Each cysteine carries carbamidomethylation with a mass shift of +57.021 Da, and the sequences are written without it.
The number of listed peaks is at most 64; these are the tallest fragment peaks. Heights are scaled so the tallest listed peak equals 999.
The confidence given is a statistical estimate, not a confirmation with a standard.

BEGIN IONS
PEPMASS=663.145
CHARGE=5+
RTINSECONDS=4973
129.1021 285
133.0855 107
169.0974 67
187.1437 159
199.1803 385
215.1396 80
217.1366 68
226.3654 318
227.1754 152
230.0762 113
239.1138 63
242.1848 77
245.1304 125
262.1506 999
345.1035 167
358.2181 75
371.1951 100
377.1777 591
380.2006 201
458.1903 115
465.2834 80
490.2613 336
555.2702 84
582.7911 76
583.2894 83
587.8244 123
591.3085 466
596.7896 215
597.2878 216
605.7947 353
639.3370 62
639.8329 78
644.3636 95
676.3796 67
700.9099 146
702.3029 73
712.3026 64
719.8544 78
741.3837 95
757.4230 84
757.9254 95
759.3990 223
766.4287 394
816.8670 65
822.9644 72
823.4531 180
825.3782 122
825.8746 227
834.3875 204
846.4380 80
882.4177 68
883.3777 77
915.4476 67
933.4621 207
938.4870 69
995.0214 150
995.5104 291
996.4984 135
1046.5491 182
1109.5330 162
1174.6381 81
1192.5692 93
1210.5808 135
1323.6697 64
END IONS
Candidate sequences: {"IITHPNFN(deam)GNTLDNDIMLIKLSSPATLN(deam)SR": "high, 95%"}
Formula: C144H235N39O48S
Share of listed intensity explained: 84%
Bond coverage: 22 of 29
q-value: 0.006
Protein: Trypsin (P00761)
Protein's organism: Sus scrofa
Order taken from the database: T3-H4, P5-N6, G9-N10, N14-D15, P24-A25, S29-R30
Interpreted peaks: 262.1506: y2+; 377.1777: y3+; 591.3085: y5+; 766.4287: y14++; 199.1803: a2+; 605.7947: b11++; 490.2613: y4+; 825.8746: b15-NH3++; 759.3990: y7+; 597.2878: b11-NH3++; 596.7896: b11-H2O++; 933.4621: y9+; 834.3875: b15++; 380.2006: y7++; 1046.5491: y10+; 823.4531: b7+; 345.1035: int(DND); 1109.5330: b10+; 187.1437: int(IT-CO); 227.1754: b2+; 995.0214: y18++; 700.9099: y13++; 1210.5808: b11+; 245.1304: int(IM); 587.8244: y11++; 825.3782: b15-H2O++; 458.1903: int(LDND); 230.0762: int(DN); 371.1951: y7-H2O++; 757.9254: y14-NH3++; 741.3837: y7-H2O+; 644.3636: y12++; 1192.5692: b11-H2O+; 757.4230: y14-H2O++; 555.2702: b10++; 1174.6381: y11+; 215.1396: int(IT); 846.4380: y8+; 465.2834: b4+; 719.8544: b13++; 242.1848: int(IK); 358.2181: int(IML); 822.9644: y15++; 938.4870: b8+; 882.4177: b16-NH3++; 217.1366: int(IM-CO); 676.3796: b6+; 915.4476: y9-H2O+; 169.0974: int(PA); 1323.6697: b12+; 239.1138: int(TH)

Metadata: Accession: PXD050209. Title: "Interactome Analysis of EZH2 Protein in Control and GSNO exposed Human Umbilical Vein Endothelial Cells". Species of origin: Homo sapiens. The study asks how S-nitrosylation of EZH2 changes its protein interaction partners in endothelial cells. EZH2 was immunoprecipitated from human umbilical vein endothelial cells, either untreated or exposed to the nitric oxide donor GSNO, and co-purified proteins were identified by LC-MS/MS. enzyme=trypsin. Acquired on Orbitrap Exploris 240 with HCD.